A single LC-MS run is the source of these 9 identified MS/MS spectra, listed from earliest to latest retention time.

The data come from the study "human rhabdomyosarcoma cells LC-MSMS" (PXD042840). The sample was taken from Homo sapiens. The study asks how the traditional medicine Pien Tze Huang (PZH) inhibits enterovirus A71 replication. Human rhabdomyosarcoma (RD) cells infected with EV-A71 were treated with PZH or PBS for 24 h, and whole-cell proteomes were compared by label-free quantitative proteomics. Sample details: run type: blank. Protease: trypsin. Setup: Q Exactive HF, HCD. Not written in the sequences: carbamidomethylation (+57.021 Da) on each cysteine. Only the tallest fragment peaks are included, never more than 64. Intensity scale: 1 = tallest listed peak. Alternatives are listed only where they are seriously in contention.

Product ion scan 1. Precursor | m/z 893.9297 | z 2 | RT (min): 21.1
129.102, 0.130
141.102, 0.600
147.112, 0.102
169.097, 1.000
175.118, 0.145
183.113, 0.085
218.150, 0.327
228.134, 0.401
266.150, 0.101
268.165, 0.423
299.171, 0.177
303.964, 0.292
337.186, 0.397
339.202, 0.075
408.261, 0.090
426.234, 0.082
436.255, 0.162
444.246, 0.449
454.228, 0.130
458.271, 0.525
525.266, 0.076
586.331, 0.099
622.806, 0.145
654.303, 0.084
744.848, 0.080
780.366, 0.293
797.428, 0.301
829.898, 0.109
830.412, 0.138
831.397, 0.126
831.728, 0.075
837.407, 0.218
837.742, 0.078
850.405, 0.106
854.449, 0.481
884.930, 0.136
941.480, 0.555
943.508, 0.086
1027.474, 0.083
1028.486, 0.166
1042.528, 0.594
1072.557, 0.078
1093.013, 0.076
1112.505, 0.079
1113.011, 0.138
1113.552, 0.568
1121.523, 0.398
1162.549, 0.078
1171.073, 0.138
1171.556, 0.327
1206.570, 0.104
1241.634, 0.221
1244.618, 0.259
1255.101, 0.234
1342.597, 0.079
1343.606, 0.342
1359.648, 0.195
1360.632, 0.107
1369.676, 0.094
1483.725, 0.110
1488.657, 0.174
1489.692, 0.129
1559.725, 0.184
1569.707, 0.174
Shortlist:
* GAVAEDGDELRTEPEAK - secure
Share of listed intensity explained: 29%
Bond coverage: 10 of 16
Fragment ions: y1-H2O at 129.102, y1 at 147.112, y2 at 218.150, b3 at 228.134, b4 at 299.171, y4-H2O at 426.234, y4 at 444.246, y11²⁺ at 622.806, y13²⁺ at 744.848, y14²⁺ at 780.366, y15²⁺ at 829.898, p-H2O²⁺ at 884.930, y8 at 943.508, y9 at 1072.557, y11 at 1244.618, y12-NH3 at 1342.597, b13 at 1343.606, y12 at 1359.648, y13 at 1488.657, y14 at 1559.725, b15 at 1569.707

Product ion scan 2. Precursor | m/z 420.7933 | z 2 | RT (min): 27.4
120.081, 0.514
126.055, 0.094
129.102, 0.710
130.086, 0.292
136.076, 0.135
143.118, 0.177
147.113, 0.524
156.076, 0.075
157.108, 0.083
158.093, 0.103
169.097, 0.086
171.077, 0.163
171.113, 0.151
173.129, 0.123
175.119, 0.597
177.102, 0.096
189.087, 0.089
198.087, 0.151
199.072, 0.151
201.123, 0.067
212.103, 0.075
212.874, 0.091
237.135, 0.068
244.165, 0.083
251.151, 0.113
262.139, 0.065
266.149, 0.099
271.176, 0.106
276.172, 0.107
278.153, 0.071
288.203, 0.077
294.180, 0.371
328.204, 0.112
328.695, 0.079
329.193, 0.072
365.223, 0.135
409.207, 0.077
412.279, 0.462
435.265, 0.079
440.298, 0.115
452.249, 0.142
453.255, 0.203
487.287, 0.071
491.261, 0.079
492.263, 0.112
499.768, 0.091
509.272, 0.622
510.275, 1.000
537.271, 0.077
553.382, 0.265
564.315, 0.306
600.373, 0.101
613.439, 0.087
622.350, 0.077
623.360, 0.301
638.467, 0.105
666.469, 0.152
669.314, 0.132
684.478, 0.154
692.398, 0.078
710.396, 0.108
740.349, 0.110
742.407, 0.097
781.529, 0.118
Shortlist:
* RAVIILR - secure
Share of listed intensity explained: 20%
Bond coverage: 5 of 6
Fragment ions: y1-H2O at 157.108, y1-NH3 at 158.093, y1 at 175.119, y2-NH3 at 271.176, y2 at 288.203, p-NH3²⁺ at 412.279, b4 at 440.298, b5 at 553.382, y5 at 613.439, a6 at 638.467, b6 at 666.469, y6 at 684.478

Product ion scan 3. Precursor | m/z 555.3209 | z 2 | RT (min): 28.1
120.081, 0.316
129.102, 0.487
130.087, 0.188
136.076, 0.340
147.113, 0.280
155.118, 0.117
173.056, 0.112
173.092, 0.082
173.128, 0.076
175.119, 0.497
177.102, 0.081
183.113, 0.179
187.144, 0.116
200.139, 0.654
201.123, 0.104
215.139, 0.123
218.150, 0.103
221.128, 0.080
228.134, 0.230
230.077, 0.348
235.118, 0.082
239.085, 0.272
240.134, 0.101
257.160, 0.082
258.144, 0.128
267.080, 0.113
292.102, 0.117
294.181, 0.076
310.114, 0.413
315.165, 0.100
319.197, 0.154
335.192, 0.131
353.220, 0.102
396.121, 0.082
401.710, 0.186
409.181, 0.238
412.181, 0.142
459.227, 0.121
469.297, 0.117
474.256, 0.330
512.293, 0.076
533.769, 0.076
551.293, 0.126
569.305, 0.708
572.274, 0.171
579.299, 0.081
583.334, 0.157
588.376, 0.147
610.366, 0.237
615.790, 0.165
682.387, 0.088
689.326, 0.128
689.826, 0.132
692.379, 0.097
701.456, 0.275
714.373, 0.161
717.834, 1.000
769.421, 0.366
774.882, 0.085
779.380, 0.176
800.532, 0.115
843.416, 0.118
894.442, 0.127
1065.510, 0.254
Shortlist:
* GDHVIGIVTAK - secure
Share of listed intensity explained: 30%
Bond coverage: 9 of 10
Fragment ions: y1-H2O at 129.102, y1-NH3 at 130.087, y1 at 147.113, b2 at 173.056, y2-H2O at 200.139, y2-NH3 at 201.123, y2 at 218.150, b3-H2O at 292.102, b3 at 310.114, y3 at 319.197, b4 at 409.181, y9²⁺ at 469.297, a6 at 551.293, b6 at 579.299, y6 at 588.376, b7 at 692.379, y7 at 701.456, y8 at 800.532

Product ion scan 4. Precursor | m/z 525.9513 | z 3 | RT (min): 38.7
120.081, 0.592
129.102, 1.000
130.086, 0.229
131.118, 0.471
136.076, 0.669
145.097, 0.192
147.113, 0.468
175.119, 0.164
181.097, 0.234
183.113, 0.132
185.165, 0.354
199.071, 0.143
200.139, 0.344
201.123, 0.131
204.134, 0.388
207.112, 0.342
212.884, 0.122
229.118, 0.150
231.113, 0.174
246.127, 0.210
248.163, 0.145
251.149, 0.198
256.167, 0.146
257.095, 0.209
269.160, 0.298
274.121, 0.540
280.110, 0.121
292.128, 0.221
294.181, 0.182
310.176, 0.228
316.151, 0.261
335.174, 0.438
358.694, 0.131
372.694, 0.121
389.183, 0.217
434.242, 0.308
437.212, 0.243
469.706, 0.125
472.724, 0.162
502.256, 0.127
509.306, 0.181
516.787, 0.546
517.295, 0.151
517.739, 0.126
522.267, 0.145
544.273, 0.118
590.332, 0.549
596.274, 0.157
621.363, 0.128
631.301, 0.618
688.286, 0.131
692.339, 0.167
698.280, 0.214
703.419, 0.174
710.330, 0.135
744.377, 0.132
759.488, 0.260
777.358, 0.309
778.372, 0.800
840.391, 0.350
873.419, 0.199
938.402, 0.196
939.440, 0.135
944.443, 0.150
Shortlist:
* NLHHELELGVVMGK - secure
Share of listed intensity explained: 31%
Bond coverage: 10 of 13
Fragment ions: y1-H2O at 129.102, y1-NH3 at 130.086, y1 at 147.113, a2 at 200.139, y2 at 204.134, internal-GVV at 256.167, b5²⁺ at 316.151, y3 at 335.174, b6²⁺ at 372.694, y4 at 434.242, b7²⁺ at 437.212, b4 at 502.256, b9²⁺ at 522.267, y6 at 590.332, y7 at 703.419, b6 at 744.377, b7 at 873.419
Likely interfering peptide: LCFSTSSHL, charge 2, m/z 526.25; its peaks: y2 at 269.160, b2 at 274.121, y5 at 544.273, y6 at 631.301, y7 at 778.372, y8 at 938.402

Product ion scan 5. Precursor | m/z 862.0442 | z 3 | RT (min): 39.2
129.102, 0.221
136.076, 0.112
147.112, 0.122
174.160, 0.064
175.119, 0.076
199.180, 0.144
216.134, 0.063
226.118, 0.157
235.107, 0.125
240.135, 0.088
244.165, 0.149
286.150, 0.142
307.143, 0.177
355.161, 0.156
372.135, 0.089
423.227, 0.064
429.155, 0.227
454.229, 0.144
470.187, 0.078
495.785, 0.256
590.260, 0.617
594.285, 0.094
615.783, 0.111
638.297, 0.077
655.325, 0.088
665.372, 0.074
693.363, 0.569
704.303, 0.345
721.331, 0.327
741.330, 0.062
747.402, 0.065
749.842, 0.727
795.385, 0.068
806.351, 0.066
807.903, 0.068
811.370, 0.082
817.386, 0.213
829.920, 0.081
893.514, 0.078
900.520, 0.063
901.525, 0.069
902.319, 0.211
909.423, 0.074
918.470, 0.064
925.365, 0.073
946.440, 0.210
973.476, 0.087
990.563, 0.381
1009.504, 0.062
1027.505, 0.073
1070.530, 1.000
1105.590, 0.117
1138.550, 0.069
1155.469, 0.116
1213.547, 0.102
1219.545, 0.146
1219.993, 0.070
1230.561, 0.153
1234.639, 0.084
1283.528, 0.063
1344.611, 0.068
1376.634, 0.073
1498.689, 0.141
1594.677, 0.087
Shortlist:
* RAQCYMDTEQYEEAVRDYEK - probable
Share of listed intensity explained: 8%
Bond coverage: 5 of 19
Fragment ions: y1-H2O at 129.102, immonium Y at 136.076, y1 at 147.112, y8 at 1009.504, y9 at 1138.550, b9 at 1155.469, b10 at 1283.528

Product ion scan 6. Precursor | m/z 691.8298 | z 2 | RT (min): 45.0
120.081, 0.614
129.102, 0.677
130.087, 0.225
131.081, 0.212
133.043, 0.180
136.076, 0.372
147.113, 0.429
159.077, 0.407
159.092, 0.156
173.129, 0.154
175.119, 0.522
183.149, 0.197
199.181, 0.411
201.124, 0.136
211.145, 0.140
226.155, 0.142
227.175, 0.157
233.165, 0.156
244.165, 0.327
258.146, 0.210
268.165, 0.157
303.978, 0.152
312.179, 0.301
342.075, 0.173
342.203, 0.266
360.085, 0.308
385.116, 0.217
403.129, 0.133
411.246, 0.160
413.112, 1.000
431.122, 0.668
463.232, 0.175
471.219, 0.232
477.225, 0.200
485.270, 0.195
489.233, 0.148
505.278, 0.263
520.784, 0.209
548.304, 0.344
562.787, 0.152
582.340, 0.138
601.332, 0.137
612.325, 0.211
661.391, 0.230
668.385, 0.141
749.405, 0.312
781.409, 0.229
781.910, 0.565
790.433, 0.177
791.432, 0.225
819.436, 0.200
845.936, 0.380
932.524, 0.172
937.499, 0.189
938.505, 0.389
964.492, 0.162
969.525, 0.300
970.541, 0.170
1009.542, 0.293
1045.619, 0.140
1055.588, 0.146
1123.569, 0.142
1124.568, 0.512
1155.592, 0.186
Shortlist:
* TGMESQPFLNMK - probable
Share of listed intensity explained: 19%
Bond coverage: 5 of 11
Fragment ions: immonium F at 120.081, y1-H2O at 129.102, y1-NH3 at 130.087, a2 at 131.081, y1 at 147.113, b2 at 159.077, y4 at 505.278, y6 at 749.405, y8 at 964.492

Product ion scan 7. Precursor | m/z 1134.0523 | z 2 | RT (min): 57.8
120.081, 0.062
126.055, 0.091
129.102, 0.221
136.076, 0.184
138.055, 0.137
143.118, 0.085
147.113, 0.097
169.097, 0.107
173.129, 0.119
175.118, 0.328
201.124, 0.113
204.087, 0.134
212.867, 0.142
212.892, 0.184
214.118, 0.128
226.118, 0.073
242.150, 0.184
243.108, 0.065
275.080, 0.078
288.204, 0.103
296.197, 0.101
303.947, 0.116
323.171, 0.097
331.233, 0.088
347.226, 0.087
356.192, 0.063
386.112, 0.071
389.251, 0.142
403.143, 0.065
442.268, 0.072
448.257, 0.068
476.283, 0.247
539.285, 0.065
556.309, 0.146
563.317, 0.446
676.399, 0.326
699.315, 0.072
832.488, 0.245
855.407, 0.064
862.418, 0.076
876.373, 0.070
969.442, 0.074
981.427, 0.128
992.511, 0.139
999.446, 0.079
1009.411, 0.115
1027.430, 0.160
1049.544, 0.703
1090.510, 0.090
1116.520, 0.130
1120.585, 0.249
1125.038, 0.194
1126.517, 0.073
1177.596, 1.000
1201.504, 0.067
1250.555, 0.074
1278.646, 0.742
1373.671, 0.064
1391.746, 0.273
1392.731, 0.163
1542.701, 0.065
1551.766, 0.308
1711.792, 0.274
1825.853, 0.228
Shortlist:
* LSLQNCCLTGAGCGVLSSTLR - secure
Share of listed intensity explained: 67%
Bond coverage: 17 of 20
Fragment ions: a2 at 173.129, y1 at 175.118, b2 at 201.124, internal-LQ at 242.150, internal-QN at 243.108, internal-NC at 275.080, y2 at 288.204, b3-H2O at 296.197, internal-LQN at 356.192, y3 at 389.251, b4 at 442.268, y4 at 476.283, b5-NH3 at 539.285, b5 at 556.309, y5 at 563.317, y6 at 676.399, b6-NH3 at 699.315, y8 at 832.488, b7 at 876.373, y9 at 992.511, y10 at 1049.544, b9 at 1090.510, y11 at 1120.585, p-H2O²⁺ at 1125.038, y12 at 1177.596, y13 at 1278.646, y14 at 1391.746, y15 at 1551.766, y16 at 1711.792, y17 at 1825.853

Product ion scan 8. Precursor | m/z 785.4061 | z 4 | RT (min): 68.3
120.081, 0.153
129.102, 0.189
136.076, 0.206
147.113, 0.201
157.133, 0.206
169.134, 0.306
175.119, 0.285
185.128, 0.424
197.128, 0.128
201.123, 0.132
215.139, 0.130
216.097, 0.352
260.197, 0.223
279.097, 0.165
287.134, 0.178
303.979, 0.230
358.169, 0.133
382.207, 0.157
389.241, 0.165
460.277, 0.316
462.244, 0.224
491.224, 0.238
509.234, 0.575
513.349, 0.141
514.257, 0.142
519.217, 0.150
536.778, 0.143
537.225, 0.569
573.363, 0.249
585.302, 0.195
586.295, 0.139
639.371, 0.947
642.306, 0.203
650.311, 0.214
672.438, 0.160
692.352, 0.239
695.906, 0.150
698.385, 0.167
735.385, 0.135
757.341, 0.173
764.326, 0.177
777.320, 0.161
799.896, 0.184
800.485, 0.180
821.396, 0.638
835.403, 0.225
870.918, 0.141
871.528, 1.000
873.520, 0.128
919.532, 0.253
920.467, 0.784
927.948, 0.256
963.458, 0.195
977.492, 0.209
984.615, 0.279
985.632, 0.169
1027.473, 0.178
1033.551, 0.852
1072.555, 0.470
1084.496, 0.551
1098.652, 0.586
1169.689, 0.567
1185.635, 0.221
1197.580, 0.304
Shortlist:
* SDITKLEVDAIVNAANSSLLGGGGVDGCIHR - probable
Share of listed intensity explained: 21%
Bond coverage: 13 of 30
Fragment ions: y1 at 175.119, b10²⁺ at 536.778, y4 at 585.302, y5 at 642.306, b14²⁺ at 735.385, y6 at 757.341, y16²⁺ at 799.896, y17²⁺ at 835.403, y18²⁺ at 870.918, y19²⁺ at 927.948, y20²⁺ at 977.492, y10 at 1027.473, b10 at 1072.555, y11 at 1084.496, b11 at 1185.635, y12 at 1197.580

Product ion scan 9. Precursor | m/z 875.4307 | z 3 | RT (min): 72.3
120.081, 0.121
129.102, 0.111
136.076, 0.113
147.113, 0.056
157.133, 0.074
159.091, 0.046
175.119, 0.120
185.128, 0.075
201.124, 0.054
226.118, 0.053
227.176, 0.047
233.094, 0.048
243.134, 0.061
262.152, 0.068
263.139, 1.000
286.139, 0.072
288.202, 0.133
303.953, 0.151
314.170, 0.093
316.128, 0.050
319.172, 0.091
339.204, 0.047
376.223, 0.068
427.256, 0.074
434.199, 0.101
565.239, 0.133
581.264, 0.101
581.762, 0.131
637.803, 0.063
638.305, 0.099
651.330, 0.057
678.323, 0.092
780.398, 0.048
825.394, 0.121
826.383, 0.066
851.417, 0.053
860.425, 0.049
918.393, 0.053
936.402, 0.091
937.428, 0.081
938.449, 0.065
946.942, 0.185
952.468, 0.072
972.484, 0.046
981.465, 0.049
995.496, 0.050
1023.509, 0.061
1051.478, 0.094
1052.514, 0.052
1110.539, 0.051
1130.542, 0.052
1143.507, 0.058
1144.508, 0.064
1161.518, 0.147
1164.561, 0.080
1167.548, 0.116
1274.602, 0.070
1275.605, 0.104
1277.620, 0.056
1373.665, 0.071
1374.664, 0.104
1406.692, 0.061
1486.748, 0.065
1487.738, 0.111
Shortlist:
* ADVVFLSPPWGGPDYATAETFDIR - probable
Share of listed intensity explained: 16%
Bond coverage: 7 of 23
Fragment ions: immonium F at 120.081, immonium Y at 136.076, immonium W at 159.091, y1 at 175.119, b3 at 286.139, y2 at 288.202, y7 at 851.417, y17²⁺ at 946.942, y8 at 952.468, y9 at 1023.509